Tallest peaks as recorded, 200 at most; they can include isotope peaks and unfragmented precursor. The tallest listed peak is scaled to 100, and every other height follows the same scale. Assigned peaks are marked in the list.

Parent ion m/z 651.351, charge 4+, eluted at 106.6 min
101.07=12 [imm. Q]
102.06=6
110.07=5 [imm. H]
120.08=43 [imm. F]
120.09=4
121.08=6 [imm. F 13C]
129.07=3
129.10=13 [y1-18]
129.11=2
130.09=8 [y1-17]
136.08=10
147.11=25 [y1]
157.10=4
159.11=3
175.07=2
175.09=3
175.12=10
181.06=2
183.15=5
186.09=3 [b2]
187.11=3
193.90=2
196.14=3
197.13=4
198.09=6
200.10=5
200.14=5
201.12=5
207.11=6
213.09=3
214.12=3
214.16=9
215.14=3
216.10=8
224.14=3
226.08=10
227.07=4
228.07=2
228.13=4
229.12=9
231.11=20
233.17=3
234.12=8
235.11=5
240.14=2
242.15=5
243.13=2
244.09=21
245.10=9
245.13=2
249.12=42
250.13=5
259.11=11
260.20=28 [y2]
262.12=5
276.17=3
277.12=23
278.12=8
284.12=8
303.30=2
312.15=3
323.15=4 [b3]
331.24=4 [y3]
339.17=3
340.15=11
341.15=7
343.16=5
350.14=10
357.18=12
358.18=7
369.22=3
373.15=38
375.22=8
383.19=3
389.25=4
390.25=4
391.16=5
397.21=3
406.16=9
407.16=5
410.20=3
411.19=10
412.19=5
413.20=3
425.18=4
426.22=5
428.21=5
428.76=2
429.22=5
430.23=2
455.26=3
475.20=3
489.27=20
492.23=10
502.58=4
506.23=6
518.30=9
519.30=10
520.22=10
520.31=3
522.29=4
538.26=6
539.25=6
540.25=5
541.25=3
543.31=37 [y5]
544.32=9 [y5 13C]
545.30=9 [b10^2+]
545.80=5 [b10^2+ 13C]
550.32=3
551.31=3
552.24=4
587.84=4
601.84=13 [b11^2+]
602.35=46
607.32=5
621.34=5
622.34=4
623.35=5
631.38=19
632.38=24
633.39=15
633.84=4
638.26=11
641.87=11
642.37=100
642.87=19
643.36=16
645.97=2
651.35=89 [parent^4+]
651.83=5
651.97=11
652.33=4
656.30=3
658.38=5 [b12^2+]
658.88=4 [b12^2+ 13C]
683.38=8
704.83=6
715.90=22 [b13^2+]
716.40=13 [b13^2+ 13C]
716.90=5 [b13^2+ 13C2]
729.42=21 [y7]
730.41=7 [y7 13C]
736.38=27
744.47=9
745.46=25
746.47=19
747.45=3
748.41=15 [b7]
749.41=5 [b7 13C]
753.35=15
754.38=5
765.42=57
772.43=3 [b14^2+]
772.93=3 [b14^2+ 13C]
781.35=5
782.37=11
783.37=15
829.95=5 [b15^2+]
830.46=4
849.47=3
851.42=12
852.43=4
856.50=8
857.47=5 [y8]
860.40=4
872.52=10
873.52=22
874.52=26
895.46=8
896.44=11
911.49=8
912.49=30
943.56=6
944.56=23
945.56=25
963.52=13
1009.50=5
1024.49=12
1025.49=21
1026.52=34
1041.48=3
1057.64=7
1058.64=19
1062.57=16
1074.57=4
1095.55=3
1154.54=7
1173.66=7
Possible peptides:
#1 ANHSKPIPPFLLDLDSQSVPDALK (confidence 90%)
Intensity explained: 22%; Backbone bonds with an ion: 15 of 23; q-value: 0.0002; Residues the ladder does not order: A1-N2, S4-I7, P8-F10, S18-V19, P20-D21
Apparently also in the isolation window: QDLAQIIELTR, charge 2, m/z 650.37; its peaks: 175.12 = y1, 244.09 = b2, 276.17 = y2, 357.18 = b3, 389.25 = y3, 428.21 = b4, 518.30 = y4, 631.38 = y5, 872.52 = y7, 911.49 = b8, 943.56 = y8

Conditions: Protease: trypsin. Fragmentation: HCD.